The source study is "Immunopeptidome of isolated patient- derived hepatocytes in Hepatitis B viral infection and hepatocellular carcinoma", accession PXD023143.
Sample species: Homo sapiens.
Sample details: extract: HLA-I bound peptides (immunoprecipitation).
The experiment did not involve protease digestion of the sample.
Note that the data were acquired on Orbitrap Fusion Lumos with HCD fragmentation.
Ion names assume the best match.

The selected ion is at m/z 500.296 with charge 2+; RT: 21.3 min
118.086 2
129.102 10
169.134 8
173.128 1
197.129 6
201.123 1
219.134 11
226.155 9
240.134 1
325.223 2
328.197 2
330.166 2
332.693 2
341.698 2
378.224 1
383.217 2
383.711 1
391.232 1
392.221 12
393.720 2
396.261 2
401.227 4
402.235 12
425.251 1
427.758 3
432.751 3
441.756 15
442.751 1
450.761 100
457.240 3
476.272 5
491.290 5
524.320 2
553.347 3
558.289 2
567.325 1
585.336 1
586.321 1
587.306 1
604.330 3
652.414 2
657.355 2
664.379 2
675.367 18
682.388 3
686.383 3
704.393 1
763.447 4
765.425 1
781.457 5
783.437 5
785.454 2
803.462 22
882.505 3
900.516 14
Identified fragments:
118.086  y1
219.134  y2
476.272  y4
604.330  y5
675.367  y6
803.462  y7
402.235  y7(2+)
900.516  y8
450.761  y8(2+)
197.129  b2
325.223  b3
396.261  b4
524.320  b5
652.414  b6
781.457  b7
391.232  b7(2+)
882.505  b8
441.756  b8(2+)
201.123  y2-18
330.166  y3-18
586.321  y5-18
587.306  y5-17
657.355  y6-18
785.454  y7-18
393.720  y7-17(2+)
763.447  b7-18
432.751  b8-18(2+)
169.134  a2
491.290  precursor-18(2+)
226.155  PK internal
328.197  KAQ internal
425.251  PKAQ internal
457.240  AQKE internal
553.347  PKAQK internal
682.388  PKAQKE internal
Peptide candidates:
1. VPKAQKETV (very strong)
Chemical formula: C44H78N12O14
Monoisotopic mass: 998.5760 Da
Share of listed intensity explained: 83%
Bond coverage: 8 of 8
Protein match: Protein 4.1 (EPB41, P11171)
Location: 584-592
Neutral mass: 998.577 Da
Order not fixed by the main ion series: none